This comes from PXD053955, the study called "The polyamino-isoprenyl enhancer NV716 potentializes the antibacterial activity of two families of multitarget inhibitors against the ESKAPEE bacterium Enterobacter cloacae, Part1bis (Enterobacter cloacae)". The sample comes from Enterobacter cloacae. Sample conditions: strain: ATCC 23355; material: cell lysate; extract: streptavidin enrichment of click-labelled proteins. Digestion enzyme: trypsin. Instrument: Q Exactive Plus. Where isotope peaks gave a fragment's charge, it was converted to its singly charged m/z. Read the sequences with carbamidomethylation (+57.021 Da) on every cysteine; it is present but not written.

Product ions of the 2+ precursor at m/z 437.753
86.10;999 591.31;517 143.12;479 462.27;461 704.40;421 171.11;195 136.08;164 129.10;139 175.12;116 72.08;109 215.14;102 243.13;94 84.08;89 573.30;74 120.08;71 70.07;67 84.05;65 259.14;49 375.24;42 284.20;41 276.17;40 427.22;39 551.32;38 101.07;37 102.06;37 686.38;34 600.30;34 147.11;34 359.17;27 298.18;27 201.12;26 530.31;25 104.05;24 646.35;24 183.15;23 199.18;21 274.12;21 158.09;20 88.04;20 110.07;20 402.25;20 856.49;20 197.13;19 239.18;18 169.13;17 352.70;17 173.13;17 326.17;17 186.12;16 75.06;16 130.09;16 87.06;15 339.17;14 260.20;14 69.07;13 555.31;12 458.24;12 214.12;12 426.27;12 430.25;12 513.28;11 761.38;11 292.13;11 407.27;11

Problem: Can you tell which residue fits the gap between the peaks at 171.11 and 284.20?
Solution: That is a gap of 113.09, so it matches leucine or isoleucine (L/I) (residue mass 113.08).

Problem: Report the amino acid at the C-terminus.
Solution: R, arginine.

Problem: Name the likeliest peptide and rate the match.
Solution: GLLESVTR
Est. probability: 99%
Other contenders: n/a

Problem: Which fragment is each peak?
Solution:
mz,ion
86.10,imm(L/I)
591.31,y5
143.12,a2
462.27,y4
704.40,y6
171.11,b2
175.12,y1
72.08,imm(V)
215.14,internal LE-CO
243.13,internal LE
573.30,y5-H2O
84.05,imm(E-H2O)
259.14,y2-NH3
375.24,y3
284.20,b3
276.17,y2
102.06,imm(E)
686.38,y6-H2O
201.12,internal VT
158.09,y1-NH3
352.70,y6++
173.13,internal VT-CO

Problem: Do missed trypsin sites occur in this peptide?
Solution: No.

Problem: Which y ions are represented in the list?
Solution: y1, y2, y3, y4, y5 and y6.

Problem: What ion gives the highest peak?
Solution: The peak at m/z 86.10 comes from imm(L/I), that is, the immonium ion of leucine or isoleucine.

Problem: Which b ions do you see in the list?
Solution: b2 and b3.